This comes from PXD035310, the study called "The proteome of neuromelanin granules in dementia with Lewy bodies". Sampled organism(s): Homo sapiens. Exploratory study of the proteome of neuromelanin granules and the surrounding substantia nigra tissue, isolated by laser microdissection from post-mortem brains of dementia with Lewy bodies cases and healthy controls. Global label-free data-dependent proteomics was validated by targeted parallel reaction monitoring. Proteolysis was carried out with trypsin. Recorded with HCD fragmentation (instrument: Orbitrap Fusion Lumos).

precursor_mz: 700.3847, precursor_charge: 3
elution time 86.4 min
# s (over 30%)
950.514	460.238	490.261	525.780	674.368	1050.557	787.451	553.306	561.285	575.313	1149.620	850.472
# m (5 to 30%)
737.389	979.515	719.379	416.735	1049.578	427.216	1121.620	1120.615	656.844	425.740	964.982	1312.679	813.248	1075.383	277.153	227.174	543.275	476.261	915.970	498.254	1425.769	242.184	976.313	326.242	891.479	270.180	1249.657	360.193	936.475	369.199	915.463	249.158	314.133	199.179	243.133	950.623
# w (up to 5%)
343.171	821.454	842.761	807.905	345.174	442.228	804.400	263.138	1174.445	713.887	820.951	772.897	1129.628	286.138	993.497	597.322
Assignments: 460.238 y4; 561.285 y5; 674.368 y6; 787.451 y7; 950.514 y8; 1049.578 y9; 1120.615 y10; 1249.657 y11; 343.171 b2; 553.306 b4; 277.153 b4++; 737.389 b6; 369.199 b6++; 850.472 b7; 425.740 b7++; 979.515 b8; 490.261 b8++; 1050.557 b9; 525.780 b9++; 1149.620 b10; 575.313 b10++; 1312.679 b11; 656.844 b11++; 1425.769 b12; 345.174 y3-H2O; 442.228 y4-H2O; 543.275 y5-H2O; 821.454 y15-H2O++; 719.379 b6-H2O; 360.193 b6-H2O++; 416.735 b7-H2O++; 1121.620 a10; 199.179 LI-CO internal; 227.174 LI internal; 243.133 LE internal; 263.138 VY internal; 286.138 TPS internal; 314.133 PSE internal; 427.216 PSLE internal; 498.254 PSLEA internal; 597.322 PSLEAV internal
Proposed peptides:
* (cam)-REPLPSLEAVYLITPSEK | tentative
* RE(cam)PLPSLEAVYLITPSEK | doubtful